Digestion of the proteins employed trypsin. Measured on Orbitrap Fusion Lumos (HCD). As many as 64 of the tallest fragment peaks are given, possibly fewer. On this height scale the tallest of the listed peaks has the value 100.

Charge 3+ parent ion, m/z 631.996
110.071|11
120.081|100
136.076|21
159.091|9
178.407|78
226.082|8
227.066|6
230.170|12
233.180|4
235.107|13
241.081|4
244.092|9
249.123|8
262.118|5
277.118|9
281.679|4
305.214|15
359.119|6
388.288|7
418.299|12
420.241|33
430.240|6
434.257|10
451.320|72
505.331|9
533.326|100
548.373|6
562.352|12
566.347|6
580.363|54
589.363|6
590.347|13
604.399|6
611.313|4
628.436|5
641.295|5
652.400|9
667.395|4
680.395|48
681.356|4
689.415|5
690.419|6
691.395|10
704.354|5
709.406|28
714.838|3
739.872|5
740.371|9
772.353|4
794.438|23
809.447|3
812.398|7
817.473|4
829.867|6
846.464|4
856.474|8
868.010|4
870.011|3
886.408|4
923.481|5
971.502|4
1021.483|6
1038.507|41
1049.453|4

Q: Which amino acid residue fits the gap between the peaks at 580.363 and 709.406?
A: Delta = 129.043; match: glutamate (E) (residue mass 129.043).

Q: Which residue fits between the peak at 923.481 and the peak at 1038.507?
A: Difference 115.026, in line with aspartate (D) (residue mass 115.027).

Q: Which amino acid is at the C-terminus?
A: The residue is lysine (K).

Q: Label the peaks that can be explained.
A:
451.320 → y1 +K[TMTpro]
580.363 → y2 +E
709.406 → y3 +E
856.474 → y4 +F
971.502 → y5 +D
420.241 → b1 +[TMTpro]-D
533.326 → b2 +L
680.395 → b3 +F
794.438 → b4 +N
923.481 → b5 +E
1038.507 → b6 +D
562.352 → y2-18
281.679 → y2-18^2
691.395 → y3-18
1021.483 → b6-17
505.331 → a2
652.400 → a3
226.082 → internal NE-18
244.092 → internal NE
249.123 → internal FE-28
262.118 → internal FN
277.118 → internal FE
359.119 → internal NED
120.081 → immonium F
305.214 → cleaved tag

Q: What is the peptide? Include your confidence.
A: [TMTpro]-DLFNEDFEEK[TMTpro] - 0.99

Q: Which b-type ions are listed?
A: b1, b2, b3, b4, b5 and b6.